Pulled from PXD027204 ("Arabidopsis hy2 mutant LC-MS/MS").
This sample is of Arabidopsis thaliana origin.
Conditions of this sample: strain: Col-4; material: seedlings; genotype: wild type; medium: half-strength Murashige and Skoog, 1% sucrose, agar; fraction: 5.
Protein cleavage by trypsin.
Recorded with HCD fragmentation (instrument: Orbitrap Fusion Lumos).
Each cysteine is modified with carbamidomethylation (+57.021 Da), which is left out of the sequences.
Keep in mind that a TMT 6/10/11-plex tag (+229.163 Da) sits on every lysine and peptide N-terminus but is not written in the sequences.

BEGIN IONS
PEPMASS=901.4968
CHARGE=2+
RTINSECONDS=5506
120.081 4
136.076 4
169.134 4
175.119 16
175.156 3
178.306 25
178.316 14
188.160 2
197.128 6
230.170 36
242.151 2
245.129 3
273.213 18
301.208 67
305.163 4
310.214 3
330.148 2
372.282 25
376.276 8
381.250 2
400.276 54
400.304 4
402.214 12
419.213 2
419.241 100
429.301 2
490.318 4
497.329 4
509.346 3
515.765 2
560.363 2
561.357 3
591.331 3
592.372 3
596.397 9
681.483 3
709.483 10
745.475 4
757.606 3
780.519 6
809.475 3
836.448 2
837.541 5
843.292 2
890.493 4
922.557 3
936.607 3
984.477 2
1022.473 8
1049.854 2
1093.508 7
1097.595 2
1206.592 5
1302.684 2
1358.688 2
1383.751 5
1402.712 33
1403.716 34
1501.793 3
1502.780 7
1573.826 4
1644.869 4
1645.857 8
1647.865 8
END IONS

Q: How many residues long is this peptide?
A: 15 residues in total.

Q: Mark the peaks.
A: 120.081 is immonium F; 169.134 is int(VP-CO); 175.119 is y1; 197.128 is int(VP); 230.170 is whole tag; 242.151 is int(LAG); 245.129 is int(PF); 273.213 is a1; 301.208 is b1; 305.163 is y2-NH3; 310.214 is int(PVL); 372.282 is a2; 381.250 is int(PVLA); 400.276 is b2; 402.214 is y3-NH3; 419.241 is y3; 497.329 is b3; 596.397 is b4; 681.483 is a5; 709.483 is b5; 780.519 is b6; 837.541 is b7; 936.607 is b8; 1022.473 is y9; 1093.508 is y10; 1206.592 is y11; 1383.751 is b12; 1402.712 is y13; 1403.716 is y13 13C; 1501.793 is y14

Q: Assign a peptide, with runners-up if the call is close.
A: AVPVLAGVCATDPFR - firm, 99%

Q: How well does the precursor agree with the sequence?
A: Expected m/z 901.4952; deviation +1.7 ppm.

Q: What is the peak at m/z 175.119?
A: m/z 175.119 is due to y1, that is, the last residue (R), charge 1+.

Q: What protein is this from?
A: AT5G66420 protein (At5g66420, Q9FJZ7), residues 563 to 577 (other genes whose proteins hold it: 3).